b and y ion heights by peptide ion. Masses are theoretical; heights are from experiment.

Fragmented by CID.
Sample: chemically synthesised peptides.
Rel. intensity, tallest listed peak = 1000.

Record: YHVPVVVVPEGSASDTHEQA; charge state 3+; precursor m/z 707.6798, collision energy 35
614.757 1000 = y12^2+; 893.524 563 = b8; 695.388 259 = b6; 794.456 238 = b7; 1228.508 223 = y12; 787.322 215 = y7; 667.859 214 = b13^2+; 664.292 201 = y13^2+; 447.266 177 = b8^2+; 858.359 161 = y8;
952.463 156 = b18^2+; 632.340 128 = b12^2+; 819.412 120 = b16^2+; 861.421 119 = y17^2+; 560.313 101 = b10^2+; 397.732 86 = b7^2+; 588.824 86 = b11^2+; 768.888 83 = b15^2+; 887.942 79 = b17^2+; 945.391 72 = y9;
1002.412 62 = y10; 1016.492 60 = b19^2+; 585.263 57 = y5; 400.198 52 = b3; 700.290 49 = y6; 812.894 45 = y16^2+; 596.319 44 = b5; 484.215 40 = y4; 910.955 37 = y18^2+; 979.484 35 = y19^2+;
495.792 35 = b9^2+; 473.199 33 = y9^2+; 501.710 30 = y10^2+; 763.360 30 = y15^2+; 301.130 24 = b2; 429.683 21 = y8^2+; 990.577 19 = b9; 566.231 19 = y11^2+; 1131.455 17 = y11; 711.375 17 = b14^2+;
394.164 16 = y7^2+; 497.251 14 = b4; 348.197 13 = b6^2+; 347.156 12 = y3; 218.114 11 = y2; 249.129 9 = b4^2+; 1119.620 7 = b10; 1176.641 6 = b11; 293.135 6 = y5^2+; 1327.576 4 = y13;
1263.673 3 = b12; 1334.710 1 = b13

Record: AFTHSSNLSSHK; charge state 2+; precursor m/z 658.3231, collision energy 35
859.427 1000 = y8; 549.270 955 = y10^2+; 498.746 603 = y9^2+; 772.395 461 = y7; 585.270 381 = b11^2+; 996.486 285 = y9; 544.251 281 = b5; 631.283 280 = b6; 458.236 227 = y4; 622.805 222 = y11^2+;
858.410 209 = b8; 457.219 191 = b4; 571.320 187 = y5; 685.363 143 = y6; 945.442 120 = b9; 284.172 86 = y2; 1169.533 82 = b11; 745.326 78 = b7; 219.113 71 = b2; 1097.533 66 = y10;
371.204 65 = y3; 320.160 35 = b3; 1032.474 34 = b10; 316.145 12 = b6^2+

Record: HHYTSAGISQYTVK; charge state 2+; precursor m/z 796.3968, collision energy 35
1317.668 1000 = y12; 727.867 893 = y13^2+; 1154.605 407 = y11; 275.125 276 = b2; 1053.557 165 = y10; 895.488 160 = y8; 725.383 156 = y6; 867.411 156 = b8; 697.305 112 = b6; 723.344 89 = b13^2+;
966.525 89 = y9; 438.188 54 = b3; 1245.565 44 = b11; 1445.681 44 = b13; 541.754 42 = b10^2+; 754.327 42 = b7; 510.292 41 = y4; 623.286 41 = b11^2+; 673.810 40 = b12^2+; 954.443 38 = b9;
1082.501 37 = b10; 638.351 35 = y5; 626.268 34 = b5; 539.236 30 = b4; 1454.727 29 = y13; 838.467 27 = y7; 347.229 27 = y3; 1346.612 18 = b12; 577.806 9 = y11^2+; 659.338 9 = y12^2+;
477.725 8 = b9^2+; 434.209 7 = b8^2+; 527.282 5 = y10^2+; 246.181 5 = y2; 377.667 3 = b7^2+; 448.248 2 = y8^2+

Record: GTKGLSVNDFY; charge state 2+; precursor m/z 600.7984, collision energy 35
457.277 1000 = b5; 1019.516 827 = b10; 643.377 796 = b7; 744.320 681 = y6; 872.447 648 = b9; 510.261 574 = b10^2+; 329.150 567 = y2; 558.219 535 = y4; 757.420 221 = b8; 544.309 217 = b6;
182.081 189 = y1; 914.425 184 = y8; 436.727 134 = b9^2+; 657.288 133 = y5; 444.177 84 = y3; 1042.520 83 = y9; 572.288 68 = y10^2+; 287.171 36 = b3; 521.764 26 = y9^2+; 857.404 25 = y7;
344.193 22 = b4; 379.214 10 = b8^2+; 229.142 5 = b5^2+; 322.192 3 = b7^2+

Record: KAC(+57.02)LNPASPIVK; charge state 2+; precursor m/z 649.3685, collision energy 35
711.440 1000 = y7; 825.483 535 = y8; 1052.556 441 = b10; 842.419 411 = b8; 1151.624 368 = b11; 456.318 364 = y4; 1169.635 325 = y11; 1098.598 229 = y10; 938.567 205 = y9; 246.181 148 = y2;
587.297 148 = b5; 543.350 143 = y5; 755.387 119 = b7; 473.254 112 = b4; 470.239 93 = b9^2+; 939.472 91 = b9; 526.781 74 = b10^2+; 614.387 59 = y6; 576.316 48 = b11^2+; 549.802 41 = y10^2+;
360.170 36 = b3; 585.321 32 = y11^2+; 684.350 28 = b6; 359.265 25 = y3; 421.713 23 = b8^2+; 200.139 20 = b2; 413.245 17 = y8^2+; 356.224 7 = y7^2+; 378.197 6 = b7^2+

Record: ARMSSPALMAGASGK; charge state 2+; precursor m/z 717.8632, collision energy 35
945.464 1000 = b9; 814.424 839 = b8; 1016.502 837 = b10; 1144.560 792 = b12; 490.262 680 = y6; 621.302 625 = y7; 1231.592 544 = b13; 902.476 501 = y10; 701.340 405 = b7; 419.225 395 = y5;
1288.614 346 = b14; 1073.523 341 = b11; 291.166 305 = y3; 1207.581 274 = y13; 533.250 267 = b5; 989.508 238 = y11; 537.265 229 = b11^2+; 473.236 190 = b9^2+; 508.754 172 = b10^2+; 734.387 156 = y8;
1076.541 154 = y12; 682.345 143 = y14^2+; 362.203 135 = y4; 572.784 131 = b12^2+; 407.716 121 = b8^2+; 616.300 91 = b13^2+; 446.218 70 = b4; 228.146 54 = b2; 644.810 52 = b14^2+; 805.424 46 = y9;
204.134 43 = y2; 604.294 39 = y13^2+; 630.303 33 = b6; 495.258 32 = y11^2+; 359.186 31 = b3; 451.742 26 = y10^2+; 351.174 21 = b7^2+; 311.155 15 = y7^2+; 403.215 11 = y9^2+

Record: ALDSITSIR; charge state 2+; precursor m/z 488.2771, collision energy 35
791.426 1000 = y7; 476.283 986 = y4; 500.271 321 = b5; 676.399 283 = y6; 375.235 277 = y3; 185.128 224 = b2; 589.367 196 = y5; 387.187 173 = b4; 601.319 166 = b6; 300.155 155 = b3;
288.203 87 = y2; 452.759 47 = y8^2+; 688.351 38 = b7; 175.119 35 = y1; 396.217 35 = y7^2+; 801.435 27 = b8; 904.510 3 = y8; 295.187 3 = y5^2+; 338.703 2 = y6^2+

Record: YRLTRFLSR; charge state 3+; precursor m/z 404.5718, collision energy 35
446.772 1000 = y7^2+; 345.706 552 = b5^2+; 522.303 489 = y4; 390.230 475 = y6^2+; 375.235 380 = y3; 262.151 295 = y2; 519.298 276 = b8^2+; 175.119 263 = y1; 320.172 177 = b2; 475.782 150 = b7^2+;
339.706 100 = y5^2+; 534.303 94 = b4; 433.256 75 = b3; 419.240 65 = b6^2+; 217.132 31 = b3^2+; 188.121 12 = y3^2+; 267.655 12 = b4^2+; 690.405 8 = b5; 678.405 4 = y5; 892.536 3 = y7;
779.452 3 = y6; 160.589 2 = b2^2+; 837.473 1 = b6; 950.557 1 = b7

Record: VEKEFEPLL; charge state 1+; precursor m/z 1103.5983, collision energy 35
762.367 1000 = b6; 972.504 362 = b8; 875.487 182 = y7; 486.256 92 = b4; 633.324 91 = b5; 859.420 50 = b7; 342.239 34 = y3; 471.281 25 = y4; 357.213 19 = b3; 747.392 14 = y6;
1004.530 12 = y8; 618.350 6 = y5